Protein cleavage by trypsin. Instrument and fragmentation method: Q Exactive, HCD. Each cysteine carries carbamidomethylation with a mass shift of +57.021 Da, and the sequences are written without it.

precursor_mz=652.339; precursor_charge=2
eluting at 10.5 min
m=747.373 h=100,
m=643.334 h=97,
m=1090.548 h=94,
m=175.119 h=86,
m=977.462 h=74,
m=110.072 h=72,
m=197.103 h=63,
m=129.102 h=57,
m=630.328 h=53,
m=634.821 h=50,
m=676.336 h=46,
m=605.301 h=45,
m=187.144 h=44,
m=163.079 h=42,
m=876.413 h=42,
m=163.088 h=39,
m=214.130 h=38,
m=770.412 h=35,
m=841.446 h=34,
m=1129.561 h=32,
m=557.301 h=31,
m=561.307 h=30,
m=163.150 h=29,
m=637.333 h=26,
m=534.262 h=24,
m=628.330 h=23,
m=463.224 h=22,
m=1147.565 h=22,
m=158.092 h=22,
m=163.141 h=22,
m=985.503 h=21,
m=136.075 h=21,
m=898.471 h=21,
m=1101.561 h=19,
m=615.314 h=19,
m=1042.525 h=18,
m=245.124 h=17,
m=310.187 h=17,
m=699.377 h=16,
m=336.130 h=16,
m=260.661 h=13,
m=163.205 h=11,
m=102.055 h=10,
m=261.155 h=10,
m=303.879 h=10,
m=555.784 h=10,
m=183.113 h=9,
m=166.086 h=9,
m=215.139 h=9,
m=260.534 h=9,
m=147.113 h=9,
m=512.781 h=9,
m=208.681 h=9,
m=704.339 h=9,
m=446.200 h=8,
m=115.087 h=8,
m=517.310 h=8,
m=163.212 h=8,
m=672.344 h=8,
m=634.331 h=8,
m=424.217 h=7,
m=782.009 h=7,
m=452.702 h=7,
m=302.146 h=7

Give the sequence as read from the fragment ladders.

The 2+ precursor ion, m/z 652.339, has neutral mass 1302.663 Da.

y series, reading in from the C-terminus, initial value water plus a proton (19.018):
y1 175.119: +156.101 = R
y ion 463.224: +288.105 = possibly C(+57.02) + Q (order not shown)
y ion 534.262: +71.038 = A
y ion 605.301: +71.039 = A
y ion 676.336: +71.035 = A
y ion 747.373: +71.037 = A
y ion 876.413: +129.040 = E
y ion 977.462: +101.049 = T
y ion 1090.548: +113.086 = L/I
From the last y ion to the whole peptide (MH+): 213.12 = possibly G + R, or N + V (order not shown)

The b ladder begins at 1.007 (a proton) and is read from the N-terminus:
b2 214.130: +213.123 = possibly G + R, or N + V (order not shown)
b ion 557.301: +343.171 = an unassigned stretch
b ion 699.377: +142.076 = possibly A + A
b ion 770.412: +71.035 = A
b ion 841.446: +71.034 = A
b ion 898.471: +57.025 = G
b ion 985.503: +87.032 = S
b ion 1042.525: +57.022 = G
b ion 1129.561: +87.036 = S
What is left from the last b ion to MH+ less water: 156.10 = R

These singly charged ions give only part of the sequence: <213.123>LTEAAAAGSGSR. L = Leu or Ile.

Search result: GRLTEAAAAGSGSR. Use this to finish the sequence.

GR accounts for the 213.123 gap (calc. 213.123).
Its calculated mass is 1302.664 Da, and the precursor gives 1302.663.

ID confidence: very high
Fragment assignments:
imm E 102.055
y(1)-17 158.092
y(1) 175.119
internal LT-28 187.144
b(2)-17 197.103
b(2) 214.130
internal LT 215.139
y(2)-17 245.124
y(3)-17 302.146
b(3)-17 310.187
y(5)-17 446.200
y(5) 463.224
y(6) 534.262
b(5) 557.301
y(7) 605.301
y(13)-17^2+ 615.314
prec-18^2+ 643.334
y(8) 676.336
b(7) 699.377
y(9) 747.373
b(8) 770.412
b(9) 841.446
y(10) 876.413
b(10) 898.471
y(11) 977.462
b(11) 985.503
b(12) 1042.525
y(12) 1090.548
a(13) 1101.561
b(13) 1129.561